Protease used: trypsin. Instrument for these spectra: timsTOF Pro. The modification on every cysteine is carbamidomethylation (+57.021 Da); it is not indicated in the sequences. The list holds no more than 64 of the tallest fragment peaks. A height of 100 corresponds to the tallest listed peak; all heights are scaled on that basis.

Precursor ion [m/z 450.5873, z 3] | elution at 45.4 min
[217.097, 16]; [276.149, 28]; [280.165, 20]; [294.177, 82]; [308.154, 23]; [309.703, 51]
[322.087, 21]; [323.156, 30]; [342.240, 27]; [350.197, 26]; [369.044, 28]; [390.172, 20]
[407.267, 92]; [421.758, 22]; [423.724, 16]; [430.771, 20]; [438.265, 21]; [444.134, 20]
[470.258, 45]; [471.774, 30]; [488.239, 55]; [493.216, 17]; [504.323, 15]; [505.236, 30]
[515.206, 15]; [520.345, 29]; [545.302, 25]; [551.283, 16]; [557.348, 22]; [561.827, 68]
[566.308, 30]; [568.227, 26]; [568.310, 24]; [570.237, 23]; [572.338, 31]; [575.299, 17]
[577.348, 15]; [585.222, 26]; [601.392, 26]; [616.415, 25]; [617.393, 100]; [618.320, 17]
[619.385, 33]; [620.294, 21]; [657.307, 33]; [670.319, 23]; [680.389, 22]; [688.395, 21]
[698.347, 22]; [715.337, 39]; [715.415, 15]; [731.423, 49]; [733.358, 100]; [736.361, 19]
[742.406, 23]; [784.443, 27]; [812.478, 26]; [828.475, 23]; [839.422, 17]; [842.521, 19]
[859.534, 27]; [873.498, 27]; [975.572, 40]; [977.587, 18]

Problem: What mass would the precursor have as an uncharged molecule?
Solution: A neutral mass of 1348.740 Da follows from (m/z − 1.00728) × 3.

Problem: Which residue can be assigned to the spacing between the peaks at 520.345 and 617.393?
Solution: Gap: 97.048 | Match: proline (P) | Residue mass: 97.053

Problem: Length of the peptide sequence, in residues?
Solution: Length: 11 residues.

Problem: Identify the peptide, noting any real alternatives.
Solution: {"DLFDKNPLLFK": "99%"}

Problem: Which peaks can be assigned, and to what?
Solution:
  294.177 y2
  407.267 y3
  421.758 y7-NH3^2
  438.265 internal NPLL
  505.236 internal FDKN
  520.345 y4
  617.393 y5
  715.337 b6-H2O
  733.358 b6
  842.521 y7-NH3
  859.534 y7